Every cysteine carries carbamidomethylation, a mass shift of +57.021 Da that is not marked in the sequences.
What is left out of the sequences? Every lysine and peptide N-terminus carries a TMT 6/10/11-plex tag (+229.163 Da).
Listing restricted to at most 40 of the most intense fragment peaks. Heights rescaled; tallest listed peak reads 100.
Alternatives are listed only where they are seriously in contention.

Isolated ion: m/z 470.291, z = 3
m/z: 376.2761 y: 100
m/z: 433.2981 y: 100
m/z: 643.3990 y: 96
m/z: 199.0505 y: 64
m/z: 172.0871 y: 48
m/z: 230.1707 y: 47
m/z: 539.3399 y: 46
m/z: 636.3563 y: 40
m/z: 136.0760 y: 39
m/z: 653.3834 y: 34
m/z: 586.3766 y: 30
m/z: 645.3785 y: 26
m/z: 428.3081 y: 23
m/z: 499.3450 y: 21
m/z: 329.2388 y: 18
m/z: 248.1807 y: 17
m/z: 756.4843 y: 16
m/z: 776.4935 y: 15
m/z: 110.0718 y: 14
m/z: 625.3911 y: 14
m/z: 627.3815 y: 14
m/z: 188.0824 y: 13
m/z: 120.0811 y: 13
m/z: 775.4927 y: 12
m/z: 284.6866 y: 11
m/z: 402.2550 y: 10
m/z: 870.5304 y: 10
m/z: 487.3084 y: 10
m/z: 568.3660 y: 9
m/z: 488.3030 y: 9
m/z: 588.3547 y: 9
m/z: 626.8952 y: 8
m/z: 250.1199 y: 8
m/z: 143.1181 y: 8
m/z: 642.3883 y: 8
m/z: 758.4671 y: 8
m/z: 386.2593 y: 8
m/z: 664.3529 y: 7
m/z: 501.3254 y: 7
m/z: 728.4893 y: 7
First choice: VVASGLNYK
Probability correct: 0.99
Close rivals: none
Explained intensity: 55%
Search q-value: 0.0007
Observed mass: 1407.851 Da
Fragment matches: 136.0760 (Y immonium); 230.1707 (tag ion); 329.2388 (b1); 376.2761 (y1); 428.3081 (b2); 499.3450 (b3); 539.3399 (y2); 568.3660 (b4-H2O); 586.3766 (b4); 625.3911 (b5-H2O); 636.3563 (y3-NH3); 643.3990 (b5); 653.3834 (y3); 728.4893 (a6); 756.4843 (b6); 870.5304 (b7)

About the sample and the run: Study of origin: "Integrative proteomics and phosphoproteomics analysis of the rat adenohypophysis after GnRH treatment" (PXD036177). Taxonomy: Rattus norvegicus. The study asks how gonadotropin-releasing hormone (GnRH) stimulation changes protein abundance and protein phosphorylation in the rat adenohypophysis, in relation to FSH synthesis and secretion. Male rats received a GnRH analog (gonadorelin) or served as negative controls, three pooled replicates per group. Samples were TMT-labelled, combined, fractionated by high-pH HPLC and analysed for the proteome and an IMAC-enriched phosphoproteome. Conditions of this sample: material: adenohypophysis; multiplexed conditions: negative control and GnRH (gonadorelin) treated. The enzyme used for digestion was trypsin. MS2 spectra: HCD, acquired on Q Exactive HF.